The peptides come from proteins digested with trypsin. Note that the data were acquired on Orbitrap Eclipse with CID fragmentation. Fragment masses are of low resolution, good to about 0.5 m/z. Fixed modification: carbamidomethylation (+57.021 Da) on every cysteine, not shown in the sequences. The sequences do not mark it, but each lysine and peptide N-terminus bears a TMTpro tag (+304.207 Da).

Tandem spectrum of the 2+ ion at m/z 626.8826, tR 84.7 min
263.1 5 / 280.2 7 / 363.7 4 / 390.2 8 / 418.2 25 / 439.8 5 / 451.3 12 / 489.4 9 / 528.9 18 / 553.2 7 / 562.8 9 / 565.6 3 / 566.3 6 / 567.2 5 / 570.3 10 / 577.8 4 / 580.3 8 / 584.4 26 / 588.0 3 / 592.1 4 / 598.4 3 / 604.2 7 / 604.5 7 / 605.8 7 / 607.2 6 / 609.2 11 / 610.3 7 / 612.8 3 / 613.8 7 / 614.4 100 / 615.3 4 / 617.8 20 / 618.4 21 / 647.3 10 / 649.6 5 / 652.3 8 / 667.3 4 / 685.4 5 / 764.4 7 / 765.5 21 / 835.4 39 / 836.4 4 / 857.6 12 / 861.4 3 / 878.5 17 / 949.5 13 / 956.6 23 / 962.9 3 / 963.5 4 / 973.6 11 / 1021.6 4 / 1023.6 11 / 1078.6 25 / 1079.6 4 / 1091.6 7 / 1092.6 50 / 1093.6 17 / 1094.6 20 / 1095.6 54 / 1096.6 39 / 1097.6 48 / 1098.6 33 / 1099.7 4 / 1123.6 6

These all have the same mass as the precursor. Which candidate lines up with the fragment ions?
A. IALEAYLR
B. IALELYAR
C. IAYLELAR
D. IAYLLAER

Choice D (IAYLLAER).

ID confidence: confident
Interpreted peaks: [(764.4, "y6"), (835.4, "y7"), (418.2, "b1"), (489.4, "b2"), (652.3, "b3"), (765.5, "b4"), (878.5, "b5"), (949.5, "b6"), (1078.6, "b7"), (584.4, "y5-NH3"), (390.2, "a1"), (617.8, "precursor-H2O++"), (836.4, "y7 iso1"), (1079.6, "b7 iso1")]